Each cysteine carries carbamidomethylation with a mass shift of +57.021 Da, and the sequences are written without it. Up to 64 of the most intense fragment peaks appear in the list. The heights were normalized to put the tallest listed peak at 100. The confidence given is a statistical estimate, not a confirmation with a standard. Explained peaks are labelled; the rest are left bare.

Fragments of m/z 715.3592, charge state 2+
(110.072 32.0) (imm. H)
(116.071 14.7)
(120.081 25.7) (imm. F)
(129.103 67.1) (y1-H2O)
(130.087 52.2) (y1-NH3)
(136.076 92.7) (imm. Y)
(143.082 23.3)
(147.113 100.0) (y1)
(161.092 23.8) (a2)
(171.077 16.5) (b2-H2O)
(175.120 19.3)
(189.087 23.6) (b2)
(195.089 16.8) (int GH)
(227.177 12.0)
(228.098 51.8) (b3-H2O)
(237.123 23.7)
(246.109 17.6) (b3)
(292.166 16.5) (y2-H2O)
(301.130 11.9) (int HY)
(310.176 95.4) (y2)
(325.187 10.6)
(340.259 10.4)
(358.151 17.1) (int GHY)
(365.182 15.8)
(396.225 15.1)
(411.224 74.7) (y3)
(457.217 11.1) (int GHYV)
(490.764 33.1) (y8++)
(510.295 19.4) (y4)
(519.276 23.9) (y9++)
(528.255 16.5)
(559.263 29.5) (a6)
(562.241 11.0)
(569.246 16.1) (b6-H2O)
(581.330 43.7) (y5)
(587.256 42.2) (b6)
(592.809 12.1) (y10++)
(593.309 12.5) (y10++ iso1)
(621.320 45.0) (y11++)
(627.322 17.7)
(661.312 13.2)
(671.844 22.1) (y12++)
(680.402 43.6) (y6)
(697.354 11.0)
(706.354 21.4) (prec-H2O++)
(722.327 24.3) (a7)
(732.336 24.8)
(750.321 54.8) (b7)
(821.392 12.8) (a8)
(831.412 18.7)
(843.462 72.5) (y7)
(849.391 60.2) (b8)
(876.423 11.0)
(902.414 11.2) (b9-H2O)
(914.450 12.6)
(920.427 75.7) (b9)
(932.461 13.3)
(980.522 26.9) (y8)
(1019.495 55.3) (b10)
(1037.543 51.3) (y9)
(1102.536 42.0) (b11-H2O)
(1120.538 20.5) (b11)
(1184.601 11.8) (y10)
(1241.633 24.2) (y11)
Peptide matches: {"STGFGHYVAVTYK": "90%"}
Error: +0.1 ppm
Explained intensity: 85%
Bonds covered: 12 of 12
Precursor neutral mass: 1428.704 Da

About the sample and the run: This one is from Vibrio cholerae O1 biovar El Tor str. N16961. Sample details: strain: N16961; material: membrane fraction; fraction: gel band 10. For digestion, trypsin was used. Run on Orbitrap Fusion Lumos.